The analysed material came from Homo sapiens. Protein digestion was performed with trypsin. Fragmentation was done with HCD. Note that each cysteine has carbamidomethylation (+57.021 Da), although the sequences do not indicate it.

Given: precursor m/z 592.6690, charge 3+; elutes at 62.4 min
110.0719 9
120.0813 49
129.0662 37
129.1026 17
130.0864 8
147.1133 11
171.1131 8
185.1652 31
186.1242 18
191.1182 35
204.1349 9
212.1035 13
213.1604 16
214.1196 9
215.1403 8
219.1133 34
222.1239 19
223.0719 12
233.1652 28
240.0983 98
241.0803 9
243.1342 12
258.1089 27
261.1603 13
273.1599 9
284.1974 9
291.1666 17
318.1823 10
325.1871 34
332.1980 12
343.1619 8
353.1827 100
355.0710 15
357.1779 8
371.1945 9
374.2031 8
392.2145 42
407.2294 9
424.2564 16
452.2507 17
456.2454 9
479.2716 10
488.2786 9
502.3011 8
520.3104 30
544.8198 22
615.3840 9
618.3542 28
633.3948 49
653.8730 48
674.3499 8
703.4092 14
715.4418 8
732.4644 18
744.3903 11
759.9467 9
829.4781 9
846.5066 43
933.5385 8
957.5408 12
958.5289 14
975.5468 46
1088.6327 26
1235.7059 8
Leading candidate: EQLVAFLENVLKTSGK
Confidence: 99%
Molecular formula: C80H134N20O25 | Calculated monoisotopic mass: 1774.9829 Da | Precursor mass error: +1.3 ppm | Share of listed intensity explained: 85% | Backbone bonds with an ion: 14 of 15 | Protein match: DNA polymerase subunit gamma-2 (POLG2, Q9UHN1) | Location: 165-180 | Order taken from the database: E1-Q2
Peak annotations: imm F (120.0813), y1-H2O (129.1026), y1-NH3 (130.0864), y1 (147.1133), int. VA (171.1131), int. LV-CO (185.1652), y2-H2O (186.1242), int. AF-CO (191.1182), y2 (204.1349), int. LV (213.1604), int. NV (214.1196), int. LE-CO (215.1403), int. AF (219.1133), int. FL-CO (233.1652), b2-H2O (240.0983), b2-NH3 (241.0803), int. LE (243.1342), b2 (258.1089), int. FL (261.1603), y3-H2O (273.1599), int. LVA (284.1974), y3 (291.1666), int. VAF (318.1823), int. AFL (332.1980), int. ENV (343.1619), b3-H2O (353.1827), int. LEN (357.1779), b3 (371.1945), y4-H2O (374.2031), y4 (392.2145), b4-H2O (452.2507), int. LENV (456.2454), y9-H2O^2 (479.2716), y9^2 (488.2786), y5-H2O (502.3011), y5 (520.3104), y10^2 (544.8198), y6-H2O (615.3840), y11^2 (618.3542), y6 (633.3948), y12^2 (653.8730), y13^2 (703.4092), y7-NH3 (715.4418), y7 (732.4644), y14^2 (759.9467), y8-NH3 (829.4781), y8 (846.5066), y9-H2O (957.5408), y9-NH3 (958.5289), y9 (975.5468), y10 (1088.6327), y11 (1235.7059)